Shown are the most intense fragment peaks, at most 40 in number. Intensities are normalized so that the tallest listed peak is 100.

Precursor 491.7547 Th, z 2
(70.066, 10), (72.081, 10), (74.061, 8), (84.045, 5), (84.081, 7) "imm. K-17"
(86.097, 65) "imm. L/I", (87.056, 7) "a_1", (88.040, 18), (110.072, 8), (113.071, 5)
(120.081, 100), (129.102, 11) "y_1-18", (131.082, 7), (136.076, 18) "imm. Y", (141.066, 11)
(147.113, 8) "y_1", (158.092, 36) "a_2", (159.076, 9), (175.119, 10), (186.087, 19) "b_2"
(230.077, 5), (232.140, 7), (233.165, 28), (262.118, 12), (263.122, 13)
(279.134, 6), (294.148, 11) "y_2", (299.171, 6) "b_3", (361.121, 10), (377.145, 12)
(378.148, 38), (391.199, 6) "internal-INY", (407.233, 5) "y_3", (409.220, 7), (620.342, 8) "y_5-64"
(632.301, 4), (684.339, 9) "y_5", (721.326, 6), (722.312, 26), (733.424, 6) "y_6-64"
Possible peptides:
1. NAINYLM(ox)K - confident
Mods: oxidation on M7
Molecular formula: C43H71N11O13S
Mass error: -0.5 ppm
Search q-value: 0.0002
Source protein: DUF4960 domain-containing protein (PBR_2402, D8DUK9)
Observed mass: 981.495 Da

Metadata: Species of origin: Segatella baroniae B14. Recorded for this sample: strain: B14; material: cells; medium: M2-B. Protease used: trypsin. The measurements used Q Exactive HF as the mass spectrometer and HCD for fragmentation.